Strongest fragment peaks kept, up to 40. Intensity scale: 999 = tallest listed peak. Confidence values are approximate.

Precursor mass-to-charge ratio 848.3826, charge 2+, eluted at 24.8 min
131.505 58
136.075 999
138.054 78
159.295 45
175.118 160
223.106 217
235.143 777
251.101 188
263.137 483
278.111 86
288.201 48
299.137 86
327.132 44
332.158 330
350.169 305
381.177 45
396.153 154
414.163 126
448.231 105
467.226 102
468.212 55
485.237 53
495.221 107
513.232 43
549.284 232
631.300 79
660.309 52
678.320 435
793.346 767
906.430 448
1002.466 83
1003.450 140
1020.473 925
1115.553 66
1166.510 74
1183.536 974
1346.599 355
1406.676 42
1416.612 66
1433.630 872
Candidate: VYSYYNLDETC[Carbamidomethyl]IR
Probability: 99%
Modifications: carbamidomethylation on C11
Monoisotopic mass: 1694.7610 Da
Precursor error: -6.1 ppm
Cleavages seen: 11 of 12
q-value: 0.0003
From protein: Complement C3 (C3, Q2UVX4)
Position in protein: 1477-1489
Protein's organism: Bos taurus
Order taken from the database: V1-Y2
Assigned peaks:
131.505 58 ?
136.075 999 immonium Y
138.054 78 ?
159.295 45 ?
175.118 160 y1
223.106 217 internal-YS-28
235.143 777 a2
251.101 188 internal-YS
263.137 483 b2
278.111 86 internal-YN
288.201 48 y2
299.137 86 internal-YY-28
327.132 44 internal-YY
332.158 330 b3-18
350.169 305 b3
381.177 45 ?
396.153 154 internal-YSY-18
414.163 126 internal-YSY
448.231 105 y3
467.226 102 ?
468.212 55 ?
485.237 53 a4
495.221 107 b4-18
513.232 43 b4
549.284 232 y4
631.300 79 ?
660.309 52 y5-18
678.320 435 y5
793.346 767 y6
906.430 448 y7
1002.466 83 y8-18
1003.450 140 y8-17
1020.473 925 y8
1115.553 66 ?
1166.510 74 y9-17
1183.536 974 y9
1346.599 355 y10
1406.676 42 ?
1416.612 66 y11-17
1433.630 872 y11

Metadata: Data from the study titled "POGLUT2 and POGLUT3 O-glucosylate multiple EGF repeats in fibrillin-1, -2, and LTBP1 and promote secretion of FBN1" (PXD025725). The sample comes from Homo sapiens. Experimental condition: strain: HEK293T; material: recombinant protein purified from conditioned medium; genotype: wild type; protein: LTBP1. Enzyme: trypsin. MS2 spectra: HCD, acquired on Q Exactive.